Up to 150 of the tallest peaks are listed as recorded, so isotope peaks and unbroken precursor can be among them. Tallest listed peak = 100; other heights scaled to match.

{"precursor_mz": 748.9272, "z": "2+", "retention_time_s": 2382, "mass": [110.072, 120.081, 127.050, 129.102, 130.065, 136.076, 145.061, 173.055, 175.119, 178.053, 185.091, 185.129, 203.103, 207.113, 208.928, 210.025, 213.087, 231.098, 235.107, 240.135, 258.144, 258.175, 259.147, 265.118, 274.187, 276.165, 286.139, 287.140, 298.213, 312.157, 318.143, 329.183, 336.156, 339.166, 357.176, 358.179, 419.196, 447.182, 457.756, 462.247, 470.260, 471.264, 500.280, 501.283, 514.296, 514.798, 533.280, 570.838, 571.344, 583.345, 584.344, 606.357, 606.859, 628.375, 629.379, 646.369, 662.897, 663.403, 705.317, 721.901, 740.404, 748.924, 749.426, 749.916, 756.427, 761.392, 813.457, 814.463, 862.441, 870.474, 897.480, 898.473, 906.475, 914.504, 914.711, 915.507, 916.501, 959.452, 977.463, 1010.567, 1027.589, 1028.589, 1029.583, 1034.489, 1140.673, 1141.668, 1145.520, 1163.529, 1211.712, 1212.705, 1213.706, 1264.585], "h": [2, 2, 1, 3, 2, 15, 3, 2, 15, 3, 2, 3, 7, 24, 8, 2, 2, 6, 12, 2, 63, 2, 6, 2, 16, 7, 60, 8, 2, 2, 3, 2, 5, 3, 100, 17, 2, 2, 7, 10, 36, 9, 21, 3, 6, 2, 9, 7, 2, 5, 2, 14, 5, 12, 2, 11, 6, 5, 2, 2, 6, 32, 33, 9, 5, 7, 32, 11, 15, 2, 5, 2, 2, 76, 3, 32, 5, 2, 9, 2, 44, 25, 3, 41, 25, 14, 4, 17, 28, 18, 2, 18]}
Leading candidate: D(cam)LALITGQKPEVR
Assignment confidence: uncertain
Lower-ranked matches: (cam)-DLALITGQKPEVR (uncertain)
The peaks do not settle the modification site.
Taxon: Amycolatopsis mediterranei
Fragment matches for the leading candidate: y(1) at 175.12, y(2) at 274.19, y(4) at 500.28, y(5) at 628.38, y(6) at 756.43, y(7) at 813.46, y(8) at 914.50, y(8)²⁺ at 457.76, y(9) at 1027.59, y(9)²⁺ at 514.30, y(10) at 1140.67, y(10)²⁺ at 570.84, y(11) at 1211.71, y(11)²⁺ at 606.36, y(12)²⁺ at 662.90, b(2) at 286.14, b(3) at 357.18, b(4) at 470.26, b(5) at 583.35, y(8)-NH3 at 897.48, y(9)-NH3 at 1010.57, b(3)-H2O at 339.17, a(1) at 145.06, a(2) at 258.14, a(3) at 329.18, precursor-NH3²⁺ at 740.40, precursor²⁺ at 748.92, LA internal at 185.13, LAL internal at 298.21, a(2) iso1 at 259.15, b(2) iso1 at 287.14, b(3) iso1 at 358.18, b(4) iso1 at 471.26, y(4) iso1 at 501.28, y(9)²⁺ iso1 at 514.80, y(10)²⁺ iso1 at 571.34, b(5) iso1 at 584.34, y(11)²⁺ iso1 at 606.86, y(5) iso1 at 629.38, y(12)²⁺ iso1 at 663.40, precursor²⁺ iso1 at 749.43, y(7) iso1 at 814.46, y(8) iso1 at 915.51, y(9) iso1 at 1028.59, y(10) iso1 at 1141.67, y(11) iso1 at 1212.71, y(11) iso2 at 1213.71

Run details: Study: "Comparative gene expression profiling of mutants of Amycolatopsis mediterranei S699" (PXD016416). The material is from Amycolatopsis mediterranei S699. Sample conditions: material: cells. The digesting enzyme was trypsin. The experiment used Q Exactive as its mass spectrometer.